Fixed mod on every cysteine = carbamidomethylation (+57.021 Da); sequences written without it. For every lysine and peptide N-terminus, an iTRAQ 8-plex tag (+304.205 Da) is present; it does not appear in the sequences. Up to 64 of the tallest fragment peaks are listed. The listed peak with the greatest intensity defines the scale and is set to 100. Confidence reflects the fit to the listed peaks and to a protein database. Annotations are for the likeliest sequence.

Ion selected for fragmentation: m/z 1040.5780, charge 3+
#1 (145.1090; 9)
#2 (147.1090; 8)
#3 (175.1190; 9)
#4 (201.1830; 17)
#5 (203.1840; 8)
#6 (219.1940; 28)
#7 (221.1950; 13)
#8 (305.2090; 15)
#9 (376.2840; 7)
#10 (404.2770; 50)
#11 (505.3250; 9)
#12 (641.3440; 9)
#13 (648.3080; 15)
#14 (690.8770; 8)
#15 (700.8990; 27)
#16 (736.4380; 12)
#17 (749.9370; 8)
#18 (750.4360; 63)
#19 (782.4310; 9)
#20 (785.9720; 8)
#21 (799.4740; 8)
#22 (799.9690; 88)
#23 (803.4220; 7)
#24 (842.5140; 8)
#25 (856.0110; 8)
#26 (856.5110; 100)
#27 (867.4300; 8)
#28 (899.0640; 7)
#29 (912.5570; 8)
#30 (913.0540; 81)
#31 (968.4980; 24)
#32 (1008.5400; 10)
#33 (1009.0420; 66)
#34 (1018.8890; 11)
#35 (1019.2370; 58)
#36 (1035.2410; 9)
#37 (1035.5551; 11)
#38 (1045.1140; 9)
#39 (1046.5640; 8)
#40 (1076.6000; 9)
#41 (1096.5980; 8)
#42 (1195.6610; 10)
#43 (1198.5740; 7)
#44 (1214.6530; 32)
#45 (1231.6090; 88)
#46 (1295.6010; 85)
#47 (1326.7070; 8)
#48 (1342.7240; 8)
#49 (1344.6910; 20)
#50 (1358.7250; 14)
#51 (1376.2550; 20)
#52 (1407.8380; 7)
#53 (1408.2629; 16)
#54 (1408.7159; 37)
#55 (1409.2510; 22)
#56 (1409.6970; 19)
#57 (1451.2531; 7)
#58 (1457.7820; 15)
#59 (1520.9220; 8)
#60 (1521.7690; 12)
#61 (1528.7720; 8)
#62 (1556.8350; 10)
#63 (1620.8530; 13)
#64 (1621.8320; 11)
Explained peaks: 175.1190 [y1 +R]; 1198.5740 [y12]; 1295.6010 [y13 +P]; 648.3080 [y13++]; 1521.7690 [y15 +IL]; 1620.8530 [y16 +V]; 1076.6000 [y18++ +KV]; 1358.7250 [y23++]; 404.2770 [b1 +V]; 505.3250 [b2 +T]; 782.4310 [b4 +YN]; 968.4980 [b6 +AD]; 700.8990 [b7++ +K]; 750.4360 [b8++ +V]; 799.9690 [b9++ +V]; 856.5110 [b10++ +I]; 913.0540 [b11++ +L]; 1231.6090 [y13-CH4SO]; 1344.6910 [y14-CH4SO]; 1556.8350 [y16-CH4SO]; 1326.7070 [y23-CH4SO++]; 376.2840 [a1]; 1019.2370 [p-CH4SO+++]
Candidate peptides: {"VTYNADKVVILPGSGTFGM(+15.99)EAVAR": "90%"}
Intensity explained: 60%
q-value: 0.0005
Protein match: Alanine glyoxylate aminotransferase (PHATRDRAFT_49601, B7GB64)
Measured neutral mass: 3118.712 Da
Order not fixed by the main ion series: Y3-N4, A5-D6, G13-A23

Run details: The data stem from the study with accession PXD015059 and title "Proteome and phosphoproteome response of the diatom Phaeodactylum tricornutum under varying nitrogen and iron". Sample origin: Phaeodactylum tricornutum. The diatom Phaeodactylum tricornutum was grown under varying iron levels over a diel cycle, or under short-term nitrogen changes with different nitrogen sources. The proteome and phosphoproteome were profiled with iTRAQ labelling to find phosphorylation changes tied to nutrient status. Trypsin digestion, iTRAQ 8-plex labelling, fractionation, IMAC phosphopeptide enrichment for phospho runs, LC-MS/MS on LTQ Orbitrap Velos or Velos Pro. Experimental condition: material: cells. enzyme=trypsin. The mass spectrometer was LTQ Orbitrap Velos.